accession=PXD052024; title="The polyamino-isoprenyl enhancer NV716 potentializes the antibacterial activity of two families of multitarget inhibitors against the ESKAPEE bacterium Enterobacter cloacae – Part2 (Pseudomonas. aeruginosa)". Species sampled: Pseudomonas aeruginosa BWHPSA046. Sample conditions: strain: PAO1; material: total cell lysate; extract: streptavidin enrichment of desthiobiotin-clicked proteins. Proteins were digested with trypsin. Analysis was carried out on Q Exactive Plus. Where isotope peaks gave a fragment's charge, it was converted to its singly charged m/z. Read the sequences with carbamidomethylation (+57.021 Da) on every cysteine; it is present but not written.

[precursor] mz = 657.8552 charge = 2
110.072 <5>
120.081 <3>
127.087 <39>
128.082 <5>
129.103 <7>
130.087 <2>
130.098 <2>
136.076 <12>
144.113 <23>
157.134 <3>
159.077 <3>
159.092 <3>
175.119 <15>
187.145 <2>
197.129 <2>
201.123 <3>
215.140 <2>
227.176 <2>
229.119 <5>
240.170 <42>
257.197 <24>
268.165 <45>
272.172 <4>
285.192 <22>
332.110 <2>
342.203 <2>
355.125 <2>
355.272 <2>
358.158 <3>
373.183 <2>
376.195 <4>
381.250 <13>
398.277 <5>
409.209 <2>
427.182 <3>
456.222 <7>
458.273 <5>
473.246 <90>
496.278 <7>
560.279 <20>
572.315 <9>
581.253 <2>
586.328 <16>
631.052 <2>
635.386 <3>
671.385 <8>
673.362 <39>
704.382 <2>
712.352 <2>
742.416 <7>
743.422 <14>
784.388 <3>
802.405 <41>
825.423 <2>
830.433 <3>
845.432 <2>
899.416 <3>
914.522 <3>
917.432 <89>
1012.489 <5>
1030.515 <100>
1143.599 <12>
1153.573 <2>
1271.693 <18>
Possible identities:
1. K[Carbamyl]LLDESLPSNR: 0.90
PTMs: carbamylation on K1
Matched intensity: 69%
Bond coverage: 9 of 10
Neutral mass: 1313.696 Da
Marked peaks: 175.119 is y1 +R | 376.195 is y3 +SN | 473.246 is y4 +P | 586.328 is y5 +L | 673.362 is y6 +S | 802.405 is y7 +E | 917.432 is y8 +D | 1030.515 is y9 +L | 1143.599 is y10 +L | 285.192 is b2 +K[Carbamyl]L | 398.277 is b3 +L | 456.222 is y4-17 | 784.388 is y7-18 | 899.416 is y8-18 | 268.165 is b2-17 | 381.250 is b3-17 | 496.278 is b4-17 | 712.352 is b6-17 | 144.113 is a1 | 257.197 is a2 | 201.123 is int. SL | 227.176 is int. LL | 229.119 is int. LD | 332.110 is int. DES | 342.203 is int. LLD | 358.158 is int. LDE